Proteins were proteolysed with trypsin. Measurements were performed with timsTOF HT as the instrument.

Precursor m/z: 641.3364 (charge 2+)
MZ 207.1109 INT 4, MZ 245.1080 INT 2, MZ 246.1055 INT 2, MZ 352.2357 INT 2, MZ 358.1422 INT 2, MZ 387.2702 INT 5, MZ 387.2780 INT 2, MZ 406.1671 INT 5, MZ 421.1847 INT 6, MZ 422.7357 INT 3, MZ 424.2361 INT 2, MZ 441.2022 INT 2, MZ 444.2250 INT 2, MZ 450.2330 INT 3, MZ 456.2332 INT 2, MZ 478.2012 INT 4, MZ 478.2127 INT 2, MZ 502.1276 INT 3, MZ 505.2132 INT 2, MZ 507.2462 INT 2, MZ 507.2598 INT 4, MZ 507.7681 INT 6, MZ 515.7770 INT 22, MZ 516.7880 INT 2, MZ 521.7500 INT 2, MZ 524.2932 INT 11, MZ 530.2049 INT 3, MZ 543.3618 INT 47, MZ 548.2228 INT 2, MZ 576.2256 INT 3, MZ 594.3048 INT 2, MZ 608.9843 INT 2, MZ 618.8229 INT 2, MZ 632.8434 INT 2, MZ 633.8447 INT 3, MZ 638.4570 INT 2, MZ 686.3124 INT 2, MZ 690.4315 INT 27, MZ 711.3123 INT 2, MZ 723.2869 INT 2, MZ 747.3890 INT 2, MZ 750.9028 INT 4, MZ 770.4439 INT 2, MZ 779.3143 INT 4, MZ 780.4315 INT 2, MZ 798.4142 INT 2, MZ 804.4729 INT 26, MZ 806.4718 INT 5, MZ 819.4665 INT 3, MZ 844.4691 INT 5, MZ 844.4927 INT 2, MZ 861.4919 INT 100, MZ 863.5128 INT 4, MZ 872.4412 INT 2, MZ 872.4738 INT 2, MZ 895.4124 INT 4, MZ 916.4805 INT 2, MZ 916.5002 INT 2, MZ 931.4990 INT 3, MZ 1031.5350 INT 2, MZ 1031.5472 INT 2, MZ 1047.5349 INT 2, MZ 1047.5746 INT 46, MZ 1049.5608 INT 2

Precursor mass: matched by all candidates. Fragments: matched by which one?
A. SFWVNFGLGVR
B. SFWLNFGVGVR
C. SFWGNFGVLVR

Option C, SFWGNFGVLVR. Matched fragment ions of the b and y series: 4 for A, 4 for B and 10 for C.

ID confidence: very strong
Peak assignments:
- 861.4919: y8+
- 543.3618: y5+
- 1047.5746: y9+
- 690.4315: y6+
- 804.4729: y7+
- 515.7770: y9-NH3++
- 524.2932: y9++
- 421.1847: b3+
- 844.4691: y8-NH3+
- 387.2702: y3+
- 207.1109: a2+
- 779.3143: b7-NH3+
- 895.4124: b8+
- 422.7357: y8-NH3++
- 478.2127: b4+